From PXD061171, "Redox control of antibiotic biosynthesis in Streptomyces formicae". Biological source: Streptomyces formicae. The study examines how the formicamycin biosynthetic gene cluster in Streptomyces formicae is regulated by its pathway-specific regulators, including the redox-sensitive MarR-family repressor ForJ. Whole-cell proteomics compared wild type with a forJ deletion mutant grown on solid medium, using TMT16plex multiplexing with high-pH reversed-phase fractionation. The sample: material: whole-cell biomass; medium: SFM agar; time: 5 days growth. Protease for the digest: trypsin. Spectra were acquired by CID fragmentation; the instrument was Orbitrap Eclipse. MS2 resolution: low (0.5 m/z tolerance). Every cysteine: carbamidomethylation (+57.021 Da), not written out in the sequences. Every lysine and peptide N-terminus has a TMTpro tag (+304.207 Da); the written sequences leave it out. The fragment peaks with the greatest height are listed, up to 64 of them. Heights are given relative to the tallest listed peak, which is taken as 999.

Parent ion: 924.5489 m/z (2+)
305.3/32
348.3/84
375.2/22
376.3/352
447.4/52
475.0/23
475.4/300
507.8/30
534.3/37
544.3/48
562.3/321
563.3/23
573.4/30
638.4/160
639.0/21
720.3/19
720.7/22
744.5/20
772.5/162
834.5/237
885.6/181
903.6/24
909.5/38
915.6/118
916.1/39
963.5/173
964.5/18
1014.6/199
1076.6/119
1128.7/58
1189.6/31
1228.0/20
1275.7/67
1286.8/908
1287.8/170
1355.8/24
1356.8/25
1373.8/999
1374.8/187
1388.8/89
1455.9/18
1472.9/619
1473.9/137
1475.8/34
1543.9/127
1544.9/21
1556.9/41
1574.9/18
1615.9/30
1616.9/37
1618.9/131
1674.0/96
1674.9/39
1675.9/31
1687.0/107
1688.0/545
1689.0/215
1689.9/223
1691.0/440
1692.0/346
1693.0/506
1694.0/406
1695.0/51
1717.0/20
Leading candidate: AVSPLIENFLSVVR (firm)
Elemental formula: C79[13C]7H143N19[15N]2O23 | Explained intensity: 62% | Backbone bonds with an ion: 13 of 13 | Protein: Small ribosomal subunit protein bS6 (rpsF, A0ABY3WY54) | Location: 18-31 | Observed mass: 1847.083 Da | Order not shown by the fragments: none
Peak assignments: 348.3 -> a1+ | 376.3 -> b1+ | 447.4 -> a2+ | 475.4 -> b2+ | 534.3 -> a3+ | 544.3 -> b3-H2O+ | 562.3 -> b3+ | 563.3 -> b3+ isotope | 573.4 -> y5+ | 720.3 -> y6+ | 744.5 -> a5+ | 772.5 -> b5+ | 834.5 -> y7+ | 885.6 -> b6+ | 915.6 -> p-H2O++ | 963.5 -> y8+ | 964.5 -> y8+ isotope | 1014.6 -> b7+ | 1076.6 -> y9+ | 1128.7 -> b8+ | 1189.6 -> y10+ | 1275.7 -> b9+ | 1286.8 -> y11+ | 1287.8 -> y11+ isotope | 1355.8 -> y12-H2O+ | 1356.8 -> y12-NH3+ | 1373.8 -> y12+ | 1374.8 -> y12+ isotope | 1388.8 -> b10+ | 1455.9 -> y13-NH3+ | 1472.9 -> y13+ | 1473.9 -> y13+ isotope | 1475.8 -> b11+ | 1556.9 -> b12-H2O+ | 1574.9 -> b12+ | 1674.0 -> b13+ | 1674.9 -> b13+ isotope